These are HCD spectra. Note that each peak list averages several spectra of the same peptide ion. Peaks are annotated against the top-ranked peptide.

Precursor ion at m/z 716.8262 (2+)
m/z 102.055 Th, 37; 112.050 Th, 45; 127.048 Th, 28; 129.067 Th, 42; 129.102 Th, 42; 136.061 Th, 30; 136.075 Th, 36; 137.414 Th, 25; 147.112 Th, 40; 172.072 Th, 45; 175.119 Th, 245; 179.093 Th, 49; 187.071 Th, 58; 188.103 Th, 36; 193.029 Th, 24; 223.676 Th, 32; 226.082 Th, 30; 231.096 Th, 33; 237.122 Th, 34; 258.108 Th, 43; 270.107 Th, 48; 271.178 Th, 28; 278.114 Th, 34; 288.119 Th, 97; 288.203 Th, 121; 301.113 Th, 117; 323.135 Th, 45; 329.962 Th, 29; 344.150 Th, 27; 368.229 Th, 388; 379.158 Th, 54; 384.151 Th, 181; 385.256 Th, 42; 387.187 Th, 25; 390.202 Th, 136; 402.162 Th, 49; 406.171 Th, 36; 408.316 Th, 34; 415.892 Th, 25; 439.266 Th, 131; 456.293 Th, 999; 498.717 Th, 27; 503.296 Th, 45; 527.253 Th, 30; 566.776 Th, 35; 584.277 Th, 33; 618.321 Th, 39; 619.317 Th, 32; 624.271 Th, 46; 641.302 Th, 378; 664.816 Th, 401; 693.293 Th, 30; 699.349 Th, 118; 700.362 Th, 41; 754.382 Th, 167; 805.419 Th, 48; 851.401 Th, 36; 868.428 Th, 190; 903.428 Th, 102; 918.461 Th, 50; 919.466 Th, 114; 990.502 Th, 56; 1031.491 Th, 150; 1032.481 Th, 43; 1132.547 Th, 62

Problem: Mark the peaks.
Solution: y1+ = 147.11; y3+ = 390.20; y4+ = 527.25; y5+ = 584.28; y6+ = 641.30; y7+ = 754.38; y8+ = 868.43; y9+ = 1031.49; y10+ = 1132.55; y10++ = 566.78; b2+ = 172.07; b3+ = 301.11; b4+ = 402.16; y1-H2O+ = 129.10; y6-NH3+ = 624.27; y8-NH3+ = 851.40; b4-H2O+ = 384.15; GET-H2O internal = 270.11; GET internal = 288.12; TYN internal = 379.16; imm E = 102.06; imm Y = 136.08; y9+ M+1 = 1032.48

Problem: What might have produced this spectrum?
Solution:
* [+43.0058]-AGETYNIGGHNEK: very high, 99%

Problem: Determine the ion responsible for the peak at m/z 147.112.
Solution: The identity of the m/z 147.112 peak is y1+: the last residue (K), charge 1+.

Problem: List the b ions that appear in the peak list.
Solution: b2, b3 and b4.

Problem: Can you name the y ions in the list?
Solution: y1, y3, y4, y5, y6, y7, y8, y9 and y10.

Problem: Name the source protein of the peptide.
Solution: dTDP-glucose 4,6-dehydratase 1 (rfbB, P37759), residues 252 to 264.